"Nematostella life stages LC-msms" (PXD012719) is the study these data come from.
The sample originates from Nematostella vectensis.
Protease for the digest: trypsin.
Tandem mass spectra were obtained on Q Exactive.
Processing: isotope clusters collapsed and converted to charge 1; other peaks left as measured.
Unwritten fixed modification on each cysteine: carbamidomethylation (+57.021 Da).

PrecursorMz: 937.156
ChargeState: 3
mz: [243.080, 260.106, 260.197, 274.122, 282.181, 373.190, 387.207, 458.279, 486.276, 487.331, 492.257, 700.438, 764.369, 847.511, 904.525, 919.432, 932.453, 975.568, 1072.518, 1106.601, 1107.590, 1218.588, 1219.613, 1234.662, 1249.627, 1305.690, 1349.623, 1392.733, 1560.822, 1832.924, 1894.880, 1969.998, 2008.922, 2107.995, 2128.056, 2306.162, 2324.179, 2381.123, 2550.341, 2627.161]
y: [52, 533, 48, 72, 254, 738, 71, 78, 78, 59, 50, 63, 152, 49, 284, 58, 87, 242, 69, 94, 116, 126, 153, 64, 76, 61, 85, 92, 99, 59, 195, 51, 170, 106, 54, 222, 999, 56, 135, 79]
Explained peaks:
y2 260.197
y4 487.331
y6 700.438
y7 847.511
y8 904.525
y9 975.568
y10 1106.601
y11 1234.662
y12 1305.690
y13 1392.733
y15 1560.822
y18 1832.924
y19 1969.998
y21 2128.056
y23 2324.179
y25 2550.341
b2 260.106
b3 373.190
b4 486.276
b12 1249.627
y23-H2O 2306.162
a4 458.279
int. CL 274.122
int. CLI 387.207
int. PVSAH 492.257
Best match: VCLIPVSAHGTNPASAQMAGFNVQVIK, probability 0.99
Mods: only the fixed ones
Formula: C123H201N35O36S2
Theoretical neutral mass: 2808.4415 Da
Explained intensity: 71%
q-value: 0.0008
Species: Nematostella vectensis
Order not shown by the fragments: V1-C2, P5-V6, S7-A8, G10-N12, P13-A14, N22-V23, Q24-V25, I26-K27